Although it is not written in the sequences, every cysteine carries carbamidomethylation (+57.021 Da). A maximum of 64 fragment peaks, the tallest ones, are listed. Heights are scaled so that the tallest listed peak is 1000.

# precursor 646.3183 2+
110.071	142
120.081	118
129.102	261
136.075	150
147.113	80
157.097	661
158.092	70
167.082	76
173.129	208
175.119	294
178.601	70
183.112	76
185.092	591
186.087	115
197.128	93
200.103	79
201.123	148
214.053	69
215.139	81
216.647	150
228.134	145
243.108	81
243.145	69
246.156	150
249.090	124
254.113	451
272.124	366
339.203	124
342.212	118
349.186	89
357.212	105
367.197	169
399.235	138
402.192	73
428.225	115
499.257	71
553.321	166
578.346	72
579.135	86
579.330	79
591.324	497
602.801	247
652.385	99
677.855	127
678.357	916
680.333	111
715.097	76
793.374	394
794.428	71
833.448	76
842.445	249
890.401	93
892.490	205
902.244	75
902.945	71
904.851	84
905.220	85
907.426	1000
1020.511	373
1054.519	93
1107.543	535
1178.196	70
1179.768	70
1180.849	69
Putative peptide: SPSLNDSPTFAR
Posterior probability: 99%
Close rivals: none
Formula: C55H86N16O20 | Monoisotopic mass: 1290.6204 Da | Bonds covered: 8 of 11 | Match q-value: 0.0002 | Source protein: Ferrochelatase (A0A0F7SFW2) | Protein positions: 337-348 | Taxon: Phaffia rhodozyma | Order not fixed by the main ion series: N5-D6, P8-F10
What each peak is: 907.43 (y8+), 678.36 (y6+), 157.10 (a2+), 185.09 (b2+), 1107.54 (y10+), 591.32 (y5+), 254.11 (b3-H2O+), 1020.51 (y9+), 272.12 (b3+), 175.12 (y1+), 602.80 (y11++), 173.13 (int(SL-CO)), 367.20 (b4-H2O+), 246.16 (y2+), 201.12 (int(SL)), 228.13 (int(LN)), 120.08 (F immonium), 890.40 (y8-NH3+), 167.08 (b2-H2O+), 183.11 (int(SL-H2O)), 158.09 (y1-NH3+)

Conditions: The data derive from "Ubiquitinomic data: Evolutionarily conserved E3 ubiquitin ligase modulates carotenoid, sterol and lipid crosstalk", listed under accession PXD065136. This sample is of Phaffia rhodozyma origin. The study asks how the E3 ubiquitin ligase PTR1 regulates carotenoid, sterol and lipid metabolism in the astaxanthin-producing yeast Xanthophyllomyces dendrorhous. Ubiquitinated peptides from wild-type strain CBS 6938 cells were compared with those from a PTR1-disrupted mutant. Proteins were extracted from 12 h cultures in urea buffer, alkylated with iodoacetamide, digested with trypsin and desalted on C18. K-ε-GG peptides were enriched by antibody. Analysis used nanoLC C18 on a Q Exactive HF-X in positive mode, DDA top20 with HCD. Conditions of this sample: strain: CBS 6938; genotype: wild type; material: cells; time: 12 h culture; extract: K-ε-GG ubiquitin remnant peptide enrichment. The protein sample was treated with trypsin for digestion. Tandem mass spectra were obtained on Q Exactive HF-X by means of HCD fragmentation.